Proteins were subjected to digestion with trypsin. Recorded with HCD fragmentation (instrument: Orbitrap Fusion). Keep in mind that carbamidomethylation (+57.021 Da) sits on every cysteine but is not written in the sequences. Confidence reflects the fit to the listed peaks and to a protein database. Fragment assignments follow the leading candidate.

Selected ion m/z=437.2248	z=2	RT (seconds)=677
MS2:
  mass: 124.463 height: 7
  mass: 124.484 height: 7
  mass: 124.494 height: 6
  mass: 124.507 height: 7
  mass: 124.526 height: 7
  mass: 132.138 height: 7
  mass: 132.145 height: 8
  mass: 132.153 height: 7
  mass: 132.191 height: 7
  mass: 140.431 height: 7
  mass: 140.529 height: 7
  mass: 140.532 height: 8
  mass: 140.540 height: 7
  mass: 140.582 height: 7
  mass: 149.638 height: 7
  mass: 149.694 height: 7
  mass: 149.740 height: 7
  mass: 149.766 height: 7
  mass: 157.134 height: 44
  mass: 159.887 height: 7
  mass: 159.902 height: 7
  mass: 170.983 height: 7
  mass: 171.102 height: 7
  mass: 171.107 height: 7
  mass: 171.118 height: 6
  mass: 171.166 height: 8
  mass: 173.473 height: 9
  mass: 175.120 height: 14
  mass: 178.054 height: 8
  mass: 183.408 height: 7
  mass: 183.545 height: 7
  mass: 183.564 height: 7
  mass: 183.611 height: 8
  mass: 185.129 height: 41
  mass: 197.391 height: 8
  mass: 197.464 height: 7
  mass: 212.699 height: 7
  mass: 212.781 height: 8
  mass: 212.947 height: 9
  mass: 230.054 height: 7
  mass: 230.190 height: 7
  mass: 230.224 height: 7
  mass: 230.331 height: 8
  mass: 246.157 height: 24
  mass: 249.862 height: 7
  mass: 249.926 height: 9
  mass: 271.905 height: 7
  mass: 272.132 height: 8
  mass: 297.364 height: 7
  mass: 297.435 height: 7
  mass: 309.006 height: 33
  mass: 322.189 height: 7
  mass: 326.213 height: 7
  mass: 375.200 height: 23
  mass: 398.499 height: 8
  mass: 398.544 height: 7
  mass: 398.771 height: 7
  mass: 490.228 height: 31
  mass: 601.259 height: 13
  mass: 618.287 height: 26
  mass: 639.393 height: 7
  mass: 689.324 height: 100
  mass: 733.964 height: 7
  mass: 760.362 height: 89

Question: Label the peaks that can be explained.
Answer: y1 +R (175.120), y2 +A (246.157), y3 +E (375.200), y4 +D (490.228), y5 +Q (618.287), y6 +A (689.324), y7 +A (760.362), b2 +IA (185.129), y5-NH3 (601.259), a2 (157.134)

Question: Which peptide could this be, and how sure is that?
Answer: IAAQDEAR (secure)

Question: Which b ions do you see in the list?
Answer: b2.

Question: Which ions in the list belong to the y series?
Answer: y1, y2, y3, y4, y5, y6 and y7.

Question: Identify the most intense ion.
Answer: m/z 689.324 is assigned as y6, that is, the last 6 residues (AQDEAR), charge 1+.

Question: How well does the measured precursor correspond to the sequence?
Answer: Error in ppm: -0.2 (calculated m/z 437.2249).